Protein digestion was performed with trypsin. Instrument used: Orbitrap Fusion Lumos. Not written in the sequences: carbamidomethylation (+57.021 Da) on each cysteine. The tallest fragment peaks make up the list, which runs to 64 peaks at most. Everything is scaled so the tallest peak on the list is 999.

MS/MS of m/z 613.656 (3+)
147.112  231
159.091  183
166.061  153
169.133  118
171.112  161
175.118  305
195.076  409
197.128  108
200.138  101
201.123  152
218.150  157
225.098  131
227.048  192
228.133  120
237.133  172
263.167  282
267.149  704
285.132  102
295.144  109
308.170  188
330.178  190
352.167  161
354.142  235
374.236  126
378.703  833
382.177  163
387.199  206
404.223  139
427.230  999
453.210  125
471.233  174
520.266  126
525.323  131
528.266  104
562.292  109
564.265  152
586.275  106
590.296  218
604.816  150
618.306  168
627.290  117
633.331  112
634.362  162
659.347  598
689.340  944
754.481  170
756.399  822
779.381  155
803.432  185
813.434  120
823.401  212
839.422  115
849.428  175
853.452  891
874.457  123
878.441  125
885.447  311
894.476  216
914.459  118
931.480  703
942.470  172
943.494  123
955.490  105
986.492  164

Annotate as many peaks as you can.
169.133 → int(PV-CO)
175.118 → y1+
197.128 → int(PV)
201.123 → int(VT)
237.133 → b2+
308.170 → b3+
330.178 → y7++
378.703 → y8++
382.177 → int(AYF)
427.230 → y9++
453.210 → int(AYFA)
471.233 → b4+
562.292 → y6+
618.306 → b5+
659.347 → y7+
689.340 → b6+
756.399 → y8+
853.452 → y9+
885.447 → b8+
986.492 → b9+

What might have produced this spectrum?
VHAYFAPVTPPPSVGGSR
Certainty: confident

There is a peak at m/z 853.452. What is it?
The peak at m/z 853.452 belongs to y9+, i.e. the last 9 residues (PPPSVGGSR), charge 1+.

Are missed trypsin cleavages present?
Zero missed sites.

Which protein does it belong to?
F-box/LRR-repeat protein 20 (FBXL20, Q96IG2), residues 409 to 426.